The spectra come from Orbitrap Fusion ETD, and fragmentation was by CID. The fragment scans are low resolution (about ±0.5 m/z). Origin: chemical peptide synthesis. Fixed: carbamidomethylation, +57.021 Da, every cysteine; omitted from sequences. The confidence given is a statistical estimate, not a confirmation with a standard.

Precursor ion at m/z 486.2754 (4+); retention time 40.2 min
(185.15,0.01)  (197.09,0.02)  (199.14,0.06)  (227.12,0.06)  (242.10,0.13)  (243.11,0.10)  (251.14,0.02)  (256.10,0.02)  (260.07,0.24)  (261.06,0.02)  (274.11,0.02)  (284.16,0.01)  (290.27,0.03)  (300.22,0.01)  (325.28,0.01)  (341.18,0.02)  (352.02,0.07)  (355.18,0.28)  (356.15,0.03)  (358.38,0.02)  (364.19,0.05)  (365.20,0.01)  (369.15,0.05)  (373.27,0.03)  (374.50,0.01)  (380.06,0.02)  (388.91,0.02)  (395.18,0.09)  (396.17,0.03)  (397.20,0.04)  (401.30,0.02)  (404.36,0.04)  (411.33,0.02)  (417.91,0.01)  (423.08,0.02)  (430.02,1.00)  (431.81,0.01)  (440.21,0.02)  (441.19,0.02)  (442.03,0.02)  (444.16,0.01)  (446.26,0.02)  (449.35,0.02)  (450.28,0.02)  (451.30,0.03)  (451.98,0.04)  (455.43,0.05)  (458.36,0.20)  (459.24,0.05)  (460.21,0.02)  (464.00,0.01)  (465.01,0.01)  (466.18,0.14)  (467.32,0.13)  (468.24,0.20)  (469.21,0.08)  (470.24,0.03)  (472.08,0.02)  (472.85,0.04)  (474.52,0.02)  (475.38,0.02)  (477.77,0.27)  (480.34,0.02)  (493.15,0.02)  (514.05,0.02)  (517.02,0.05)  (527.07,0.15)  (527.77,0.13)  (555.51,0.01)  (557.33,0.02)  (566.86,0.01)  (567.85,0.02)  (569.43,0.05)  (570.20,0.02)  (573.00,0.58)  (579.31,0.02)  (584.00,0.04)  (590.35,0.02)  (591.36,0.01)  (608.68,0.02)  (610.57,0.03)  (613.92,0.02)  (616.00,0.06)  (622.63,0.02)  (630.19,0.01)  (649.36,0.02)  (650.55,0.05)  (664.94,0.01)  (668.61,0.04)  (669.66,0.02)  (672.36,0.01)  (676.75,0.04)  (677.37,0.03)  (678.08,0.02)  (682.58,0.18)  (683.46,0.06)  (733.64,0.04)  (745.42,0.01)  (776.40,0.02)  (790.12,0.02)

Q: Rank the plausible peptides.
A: LLHLIWIHAEHLAGYR
Probability: 99%

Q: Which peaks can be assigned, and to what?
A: a2 at 199.14; b2 at 227.12; b3 at 364.19; b3 isotope at 365.20; y3 at 395.18; y3 isotope at 396.17; y4 at 466.18; y13(3+) or y9(2+) at 527.07; y14(3+) at 573.00; y5 at 579.31; b5 at 590.35; b11(2+) at 682.58; b6 at 776.40

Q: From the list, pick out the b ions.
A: b2, b3, b5, b6 and b11.

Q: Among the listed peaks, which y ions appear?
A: y3, y4, y5 and y14.

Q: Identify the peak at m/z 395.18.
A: Assignment for m/z 395.18: y3, i.e. the last 3 residues (GYR), charge 1+.